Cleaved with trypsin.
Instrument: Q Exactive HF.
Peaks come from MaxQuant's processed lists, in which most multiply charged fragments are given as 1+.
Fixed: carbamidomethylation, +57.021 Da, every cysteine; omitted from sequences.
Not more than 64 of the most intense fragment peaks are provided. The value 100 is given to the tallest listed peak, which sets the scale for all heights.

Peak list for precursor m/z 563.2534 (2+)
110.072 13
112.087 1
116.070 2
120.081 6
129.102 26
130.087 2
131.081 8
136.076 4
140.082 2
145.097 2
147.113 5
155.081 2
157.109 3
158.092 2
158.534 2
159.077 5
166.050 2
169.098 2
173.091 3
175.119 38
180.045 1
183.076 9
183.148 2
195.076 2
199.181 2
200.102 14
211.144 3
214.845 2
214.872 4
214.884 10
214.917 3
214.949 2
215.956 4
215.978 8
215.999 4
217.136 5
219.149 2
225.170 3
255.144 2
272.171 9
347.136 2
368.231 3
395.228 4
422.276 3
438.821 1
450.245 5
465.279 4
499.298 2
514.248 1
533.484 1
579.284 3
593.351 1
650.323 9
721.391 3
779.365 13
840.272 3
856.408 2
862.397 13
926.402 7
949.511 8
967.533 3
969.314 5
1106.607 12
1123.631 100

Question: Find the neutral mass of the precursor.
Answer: Taking the proton mass 1.00728 off the m/z and then multiplying by 2 gives 1124.492 Da.

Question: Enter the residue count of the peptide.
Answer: Residue count: 9.

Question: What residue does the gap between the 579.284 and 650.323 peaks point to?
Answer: The gap amounts to 71.039; the matching residue is alanine (A) at residue mass 71.037.

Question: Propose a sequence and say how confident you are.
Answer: AQM[+15.9949]EAEFQR
Match probability: 99%

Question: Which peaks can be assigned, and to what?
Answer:
ion	m/z
y1	175.119
b2	200.102
y6	779.365
y7-CH4SO	862.397
y5	650.323
b2-NH3	183.076
y7	926.402
immonium F	120.081
y3	450.245
y1-H2O	157.109
y4	579.284
b3	347.136
y1-NH3	158.092
immonium R-NH3	112.087

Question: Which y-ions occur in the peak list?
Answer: y1, y3, y4, y5, y6 and y7.

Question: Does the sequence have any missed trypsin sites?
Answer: The peptide contains none.

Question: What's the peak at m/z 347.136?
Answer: m/z: 347.136 | Ion: b3 | Description: the first 3 residues (AQM), charge 1+

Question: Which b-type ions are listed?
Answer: b2 and b3.